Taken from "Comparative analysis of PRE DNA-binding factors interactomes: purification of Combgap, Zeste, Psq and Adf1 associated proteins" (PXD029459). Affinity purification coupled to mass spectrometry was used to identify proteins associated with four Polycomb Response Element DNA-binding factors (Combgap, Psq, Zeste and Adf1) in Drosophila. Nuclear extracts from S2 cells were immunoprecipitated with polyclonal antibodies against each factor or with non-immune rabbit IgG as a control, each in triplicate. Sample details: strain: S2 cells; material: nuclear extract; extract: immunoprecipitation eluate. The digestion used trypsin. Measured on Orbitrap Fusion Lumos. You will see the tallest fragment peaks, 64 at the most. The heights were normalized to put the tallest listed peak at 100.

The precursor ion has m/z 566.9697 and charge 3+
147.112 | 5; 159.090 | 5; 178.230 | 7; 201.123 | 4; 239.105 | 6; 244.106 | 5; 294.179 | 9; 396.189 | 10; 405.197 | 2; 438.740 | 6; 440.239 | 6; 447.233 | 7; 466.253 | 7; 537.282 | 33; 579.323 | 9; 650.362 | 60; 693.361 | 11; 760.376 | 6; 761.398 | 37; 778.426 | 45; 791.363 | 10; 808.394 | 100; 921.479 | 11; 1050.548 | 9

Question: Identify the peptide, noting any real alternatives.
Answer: LNHTLNDLQIGWFK, probability 99%

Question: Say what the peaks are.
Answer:
ion	m/z
y1	147.112
W immonium	159.090
internal-GW	244.106
y2	294.179
b7-NH3++	396.189
y4	537.282
b5	579.323
y5	650.362
b6	693.361
y6-NH3	761.398
y6	778.426
b7-NH3	791.363
b7	808.394
b8	921.479

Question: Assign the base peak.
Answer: The ion b7 gives the peak at m/z 808.394; it corresponds to the first 7 residues (LNHTLND), charge 1+.

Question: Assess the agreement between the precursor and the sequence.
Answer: Since the calculated m/z is 566.9703, the error works out to -1.0 ppm.

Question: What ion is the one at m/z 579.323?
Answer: m/z 579.323, ion b5, the first 5 residues (LNHTL), charge 1+.